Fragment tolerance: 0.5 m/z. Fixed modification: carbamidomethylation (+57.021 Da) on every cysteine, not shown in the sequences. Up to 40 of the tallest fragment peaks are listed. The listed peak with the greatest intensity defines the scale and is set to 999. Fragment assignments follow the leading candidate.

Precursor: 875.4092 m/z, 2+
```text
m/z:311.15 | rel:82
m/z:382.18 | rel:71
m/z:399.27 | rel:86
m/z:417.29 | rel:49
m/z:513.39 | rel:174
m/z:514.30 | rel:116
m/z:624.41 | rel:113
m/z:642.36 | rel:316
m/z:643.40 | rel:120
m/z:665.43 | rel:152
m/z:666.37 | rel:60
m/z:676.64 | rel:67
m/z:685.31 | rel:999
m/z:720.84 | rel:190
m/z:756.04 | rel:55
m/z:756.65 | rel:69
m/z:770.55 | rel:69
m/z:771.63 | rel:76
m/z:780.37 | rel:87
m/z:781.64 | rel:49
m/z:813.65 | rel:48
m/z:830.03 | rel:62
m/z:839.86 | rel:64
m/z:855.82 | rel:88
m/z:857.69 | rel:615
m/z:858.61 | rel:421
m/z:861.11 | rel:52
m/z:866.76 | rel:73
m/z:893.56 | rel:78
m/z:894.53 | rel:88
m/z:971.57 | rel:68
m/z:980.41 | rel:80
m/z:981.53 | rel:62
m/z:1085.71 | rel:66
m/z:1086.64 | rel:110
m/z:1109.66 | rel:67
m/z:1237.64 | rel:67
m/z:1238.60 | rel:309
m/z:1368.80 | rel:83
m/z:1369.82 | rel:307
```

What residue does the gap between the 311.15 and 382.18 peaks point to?
Measured gap 71.03 versus residue mass 71.04: a match to alanine (A).

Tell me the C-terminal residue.
F (phenylalanine).

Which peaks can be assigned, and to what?
513.39 y4
642.36 y5 +E
770.55 y6 +Q
857.69 y7 +S
1085.71 y9 +DL
1368.80 y12 +PDA
685.31 y12^2
720.84 y13^2 +A
756.04 y14^2 +A
311.15 b3 +[Gln->pyro-Glu]-QQA
382.18 b4 +A
665.43 b7 +PDA
780.37 b8 +D
893.56 b9 +L
980.41 b10 +S
1237.64 b12 +QE
399.27 y3-17
624.41 y5-18
643.40 y5+i
666.37 b7+i
858.61 y7+i
981.53 b10+i

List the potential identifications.
[Gln->pyro-Glu]-QQAAPDADLSQEPHLF - 99%

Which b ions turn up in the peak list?
b3, b4, b7, b8, b9, b10 and b12.

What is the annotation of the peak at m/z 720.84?
The annotation at m/z 720.84 is y13^2, which stands for the last 13 residues (APDADLSQEPHLF), charge 2+.

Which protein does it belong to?
Fanconi anemia group A protein (FANCA, O15360), residues 1440 to 1455.

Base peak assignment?
m/z 685.31 is y12^2: the last 12 residues (PDADLSQEPHLF), charge 2+.